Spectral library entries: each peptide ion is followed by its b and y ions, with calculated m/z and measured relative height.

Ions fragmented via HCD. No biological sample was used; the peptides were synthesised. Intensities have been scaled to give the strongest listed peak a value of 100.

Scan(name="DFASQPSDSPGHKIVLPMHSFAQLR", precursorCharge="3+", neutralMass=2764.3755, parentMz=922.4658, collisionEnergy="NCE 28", mz=[175.119, 263.103, 334.140, 421.172, 429.733, 543.779, 549.230, 600.321, 721.399, 783.881, 838.974, 840.423, 858.458, 916.012, 959.528, 1017.041, 1060.557, 1086.551, 1109.083, 1199.635, 1216.629, 1252.147, 1298.704, 1411.788], intensity=[7, 26, 25, 9, 4, 11, 5, 4, 5, 1, 1, 2, 4, 9, 12, 3, 6, 20, 100, 4, 7, 3, 3, 2], annotation=["y1", "b2", "b3", "b4", "y7^2", "y9^2", "b5", "y10^2", "y6", "b15^2", "y14^2", "b16^2", "y7", "y16^2", "y17^2", "y18^2", "y19^2", "y9", "y20^2", "y10", "y22^2", "y23^2", "y11", "y12"])

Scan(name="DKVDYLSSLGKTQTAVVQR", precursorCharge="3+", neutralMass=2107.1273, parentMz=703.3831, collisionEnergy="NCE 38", mz=[175.119, 244.129, 303.178, 343.198, 402.246, 458.225, 501.314, 544.315, 572.352, 600.857, 644.373, 673.399, 687.889, 744.431, 801.458, 821.404, 883.476, 902.505, 1030.600, 1087.622, 1200.706, 1287.738, 1374.770], intensity=[100, 34, 14, 24, 21, 13, 14, 26, 26, 5, 5, 37, 13, 9, 31, 5, 8, 59, 8, 34, 8, 5, 7], annotation=["y1", "b2", "y2", "b3", "y3", "b4", "y4", "y10^2", "y5", "y11^2", "y12^2", "y6", "y13^2", "y14^2", "y7", "b7", "y16^2", "y8", "y9", "y10", "y11", "y12", "y13"])

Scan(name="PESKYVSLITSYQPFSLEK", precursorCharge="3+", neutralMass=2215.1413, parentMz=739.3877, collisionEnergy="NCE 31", mz=[147.113, 227.103, 276.155, 314.135, 360.700, 389.239, 396.200, 442.230, 452.742, 476.271, 506.261, 509.284, 559.808, 600.301, 603.324, 605.293, 623.340, 684.856, 704.361, 720.393, 748.885, 791.393, 848.451, 904.477, 1011.515, 1017.562, 1098.547, 1118.609, 1199.594, 1205.641, 1312.678, 1368.705], intensity=[5, 10, 5, 4, 6, 5, 2, 7, 12, 16, 2, 6, 5, 1, 2, 7, 6, 1, 11, 100, 1, 7, 11, 26, 19, 10, 23, 2, 30, 2, 4, 1], annotation=["y1", "b2", "y2", "b3", "y6^2", "y3", "b7^2", "b4", "b8^2", "y4", "y8^2", "b9^2", "b10^2", "y10^2", "b11^2", "b5", "y5", "b12^2", "b6", "y6", "b13^2", "b7", "y7", "b8", "y8", "b9", "y9", "b10", "y10", "b11", "y11", "b12"])

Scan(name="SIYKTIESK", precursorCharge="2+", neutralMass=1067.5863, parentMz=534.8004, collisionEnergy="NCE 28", mz=[147.113, 201.123, 234.145, 353.211, 363.187, 364.187, 434.742, 476.271, 491.284, 492.282, 577.319, 593.329, 705.414, 706.413, 835.456, 868.477, 922.488], intensity=[11, 31, 54, 2, 6, 6, 67, 8, 5, 2, 38, 5, 36, 13, 19, 100, 4], annotation=["y1", "b2", "y2", "y6^2", "y3", "b3", "y7^2", "y4", "y8^2", "b4", "y5", "b5", "y6", "b6", "b7", "y7", "b8"])